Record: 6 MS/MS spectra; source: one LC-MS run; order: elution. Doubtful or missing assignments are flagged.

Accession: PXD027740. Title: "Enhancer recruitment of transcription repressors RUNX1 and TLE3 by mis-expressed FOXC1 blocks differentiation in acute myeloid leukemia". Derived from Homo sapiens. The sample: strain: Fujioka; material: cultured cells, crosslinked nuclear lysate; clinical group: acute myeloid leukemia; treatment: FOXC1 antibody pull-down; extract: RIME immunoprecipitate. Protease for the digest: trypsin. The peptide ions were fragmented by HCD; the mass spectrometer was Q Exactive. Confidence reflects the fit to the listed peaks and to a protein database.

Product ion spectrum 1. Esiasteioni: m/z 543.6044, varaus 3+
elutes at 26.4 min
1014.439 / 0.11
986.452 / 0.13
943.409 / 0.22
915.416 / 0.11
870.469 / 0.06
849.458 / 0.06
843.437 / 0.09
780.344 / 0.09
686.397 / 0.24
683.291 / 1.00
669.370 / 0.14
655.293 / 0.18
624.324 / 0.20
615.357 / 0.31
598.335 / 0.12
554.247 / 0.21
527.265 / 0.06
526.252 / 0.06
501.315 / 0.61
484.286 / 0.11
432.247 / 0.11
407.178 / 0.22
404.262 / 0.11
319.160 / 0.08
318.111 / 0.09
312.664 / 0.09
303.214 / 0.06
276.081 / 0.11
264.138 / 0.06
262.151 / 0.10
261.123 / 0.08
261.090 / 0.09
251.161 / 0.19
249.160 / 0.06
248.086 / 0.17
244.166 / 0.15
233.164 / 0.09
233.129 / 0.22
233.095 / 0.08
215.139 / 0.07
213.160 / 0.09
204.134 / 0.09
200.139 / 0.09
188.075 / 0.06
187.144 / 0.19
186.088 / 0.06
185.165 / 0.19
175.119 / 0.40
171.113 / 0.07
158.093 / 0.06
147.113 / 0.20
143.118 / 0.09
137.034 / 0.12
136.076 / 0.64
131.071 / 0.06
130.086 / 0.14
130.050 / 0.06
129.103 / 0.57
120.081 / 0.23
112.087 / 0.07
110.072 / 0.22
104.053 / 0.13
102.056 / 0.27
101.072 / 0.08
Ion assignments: none made
What it could be: unidentified

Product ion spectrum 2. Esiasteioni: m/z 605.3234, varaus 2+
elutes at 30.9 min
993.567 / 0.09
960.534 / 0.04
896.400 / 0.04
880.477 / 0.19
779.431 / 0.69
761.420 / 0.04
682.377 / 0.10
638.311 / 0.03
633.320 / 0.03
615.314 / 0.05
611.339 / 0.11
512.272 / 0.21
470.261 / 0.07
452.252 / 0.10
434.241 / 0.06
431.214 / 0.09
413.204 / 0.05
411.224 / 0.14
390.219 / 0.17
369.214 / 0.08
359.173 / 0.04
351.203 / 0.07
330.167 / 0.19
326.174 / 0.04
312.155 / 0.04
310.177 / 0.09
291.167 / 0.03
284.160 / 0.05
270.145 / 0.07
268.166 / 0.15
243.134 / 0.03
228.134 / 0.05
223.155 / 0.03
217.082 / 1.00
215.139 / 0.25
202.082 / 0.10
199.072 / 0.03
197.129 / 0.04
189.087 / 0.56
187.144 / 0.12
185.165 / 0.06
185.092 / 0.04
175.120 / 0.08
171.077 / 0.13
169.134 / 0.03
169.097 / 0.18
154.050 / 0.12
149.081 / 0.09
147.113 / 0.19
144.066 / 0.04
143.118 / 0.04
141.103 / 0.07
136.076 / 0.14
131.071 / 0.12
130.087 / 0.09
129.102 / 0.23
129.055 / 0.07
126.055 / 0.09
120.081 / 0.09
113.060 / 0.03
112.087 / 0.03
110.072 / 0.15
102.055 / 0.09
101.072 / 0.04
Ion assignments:
147.11: y1
310.18: y2
411.22: y3
512.27: y4
611.34: y5
682.38: y6
779.43: y7
390.22: y7²⁺
880.48: y8
993.57: y9
217.08: b2
330.17: b3
431.21: b4
129.10: y1-H2O
130.09: y1-NH3
761.42: y7-H2O
199.07: b2-H2O
312.16: b3-H2O
413.20: b4-H2O
189.09: a2
141.10: int(PA-CO)
169.10: int(PA)
187.14: int(LT-CO)
197.13: int(LT-H2O)
215.14: int(LT)
243.13: int(EL)
268.17: int(PAV)
270.15: int(TPA)
369.21: int(TPAV)
470.26: int(PAVTT)
633.32: int(PAVTTY)
102.06: immonium E
136.08: immonium Y
What it could be: {"SELTPAVTTYK": 0.99}
Residues whose order the peaks leave open: S1-E2

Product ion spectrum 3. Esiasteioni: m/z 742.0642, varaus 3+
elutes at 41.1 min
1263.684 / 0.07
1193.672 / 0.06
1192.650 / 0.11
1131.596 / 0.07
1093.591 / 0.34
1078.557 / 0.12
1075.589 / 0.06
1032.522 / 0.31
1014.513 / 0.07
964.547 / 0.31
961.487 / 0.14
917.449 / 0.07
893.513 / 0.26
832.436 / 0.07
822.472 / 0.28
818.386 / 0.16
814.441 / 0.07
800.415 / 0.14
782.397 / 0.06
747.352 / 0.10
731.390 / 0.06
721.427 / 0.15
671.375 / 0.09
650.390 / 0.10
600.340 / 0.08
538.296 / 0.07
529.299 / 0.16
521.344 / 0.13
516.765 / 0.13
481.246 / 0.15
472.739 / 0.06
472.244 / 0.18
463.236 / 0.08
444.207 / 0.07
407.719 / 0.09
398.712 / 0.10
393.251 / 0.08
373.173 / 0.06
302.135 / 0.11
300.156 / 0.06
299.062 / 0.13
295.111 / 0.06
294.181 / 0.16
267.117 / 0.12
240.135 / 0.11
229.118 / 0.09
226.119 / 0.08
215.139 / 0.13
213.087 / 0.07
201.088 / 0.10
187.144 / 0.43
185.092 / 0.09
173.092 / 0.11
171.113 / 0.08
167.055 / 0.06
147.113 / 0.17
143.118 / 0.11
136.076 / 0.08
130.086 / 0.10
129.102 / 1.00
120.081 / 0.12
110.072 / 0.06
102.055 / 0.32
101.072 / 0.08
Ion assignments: none made
What it could be: not identified

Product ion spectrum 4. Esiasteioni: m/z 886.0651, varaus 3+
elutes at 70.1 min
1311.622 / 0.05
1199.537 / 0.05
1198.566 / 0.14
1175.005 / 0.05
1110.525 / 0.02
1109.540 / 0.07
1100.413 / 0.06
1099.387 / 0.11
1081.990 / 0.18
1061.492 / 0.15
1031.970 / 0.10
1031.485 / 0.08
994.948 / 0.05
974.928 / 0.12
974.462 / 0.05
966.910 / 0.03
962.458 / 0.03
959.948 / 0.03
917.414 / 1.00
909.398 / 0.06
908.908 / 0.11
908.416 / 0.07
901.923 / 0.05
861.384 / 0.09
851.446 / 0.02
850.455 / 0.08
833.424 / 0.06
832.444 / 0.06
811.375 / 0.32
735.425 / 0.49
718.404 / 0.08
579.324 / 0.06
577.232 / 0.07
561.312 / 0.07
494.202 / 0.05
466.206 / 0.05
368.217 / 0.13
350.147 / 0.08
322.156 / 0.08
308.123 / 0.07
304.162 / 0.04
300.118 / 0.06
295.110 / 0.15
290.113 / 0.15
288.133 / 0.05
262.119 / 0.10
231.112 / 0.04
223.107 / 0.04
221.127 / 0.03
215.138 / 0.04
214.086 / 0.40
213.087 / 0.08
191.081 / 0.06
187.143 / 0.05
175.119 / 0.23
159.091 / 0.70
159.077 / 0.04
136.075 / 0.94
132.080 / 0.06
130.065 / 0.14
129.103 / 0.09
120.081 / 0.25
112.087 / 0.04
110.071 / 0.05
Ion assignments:
175.12: y1
735.43: y6
368.22: y6²⁺
850.46: y7
811.38: y13²⁺
917.41: y15²⁺
974.93: y16²⁺
1081.99: y18²⁺
308.12: b3
494.20: b4
718.40: y6-NH3
832.44: y7-H2O
833.42: y7-NH3
1109.54: y9-NH3
908.42: y15-H2O²⁺
908.91: y15-NH3²⁺
290.11: b3-H2O
466.21: a4
187.14: int(TL-CO)
213.09: int(DP)
215.14: int(TL)
288.13: int(WT)
300.12: int(PDS)
322.16: int(YW-CO)
350.15: int(YW)
112.09: immonium R-NH3
120.08: immonium F
136.08: immonium Y
159.09: immonium W
What it could be: {"GSYWTLDPDSYNMFEN[+0.9840]GSFLRR": 0.90}
Residues whose order the peaks leave open: G1-Y3, T5-L6, P8-D9, S10-E15, G17-R21

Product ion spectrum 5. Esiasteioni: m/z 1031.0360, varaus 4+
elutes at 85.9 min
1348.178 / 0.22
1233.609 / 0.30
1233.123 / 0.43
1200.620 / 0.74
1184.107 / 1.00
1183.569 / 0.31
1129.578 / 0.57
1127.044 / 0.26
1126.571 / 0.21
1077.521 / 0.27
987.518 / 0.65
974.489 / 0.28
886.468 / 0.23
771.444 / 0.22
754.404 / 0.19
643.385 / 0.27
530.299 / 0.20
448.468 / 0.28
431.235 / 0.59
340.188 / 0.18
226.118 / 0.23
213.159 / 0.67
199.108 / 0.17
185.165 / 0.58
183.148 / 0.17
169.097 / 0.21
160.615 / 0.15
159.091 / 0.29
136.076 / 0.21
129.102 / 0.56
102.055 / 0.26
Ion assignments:
431.24: y3
530.30: y4
643.39: y5
771.44: y6
886.47: y7
987.52: y8
1129.58: y10
1200.62: y11
213.16: b2
1126.57: b19²⁺
1233.12: b21²⁺
185.17: a2
102.06: immonium E
What it could be: {"VILDNEEQRELQKLEEGEVNVLDNLAAATDQLVQQR selected as M+1": 0.75, "VILDNEEQRELQKLEEGEVNVLDN[+0.9840]LAAATDQLVQQR": 0.05}
The extra dalton could be deamidation or an isotope peak.

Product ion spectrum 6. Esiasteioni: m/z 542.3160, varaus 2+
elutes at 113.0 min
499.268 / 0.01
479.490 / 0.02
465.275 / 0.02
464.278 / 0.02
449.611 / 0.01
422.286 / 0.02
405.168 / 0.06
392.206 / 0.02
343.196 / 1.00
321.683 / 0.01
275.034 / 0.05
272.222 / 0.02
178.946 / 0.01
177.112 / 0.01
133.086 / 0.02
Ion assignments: none made
What it could be: no reliable match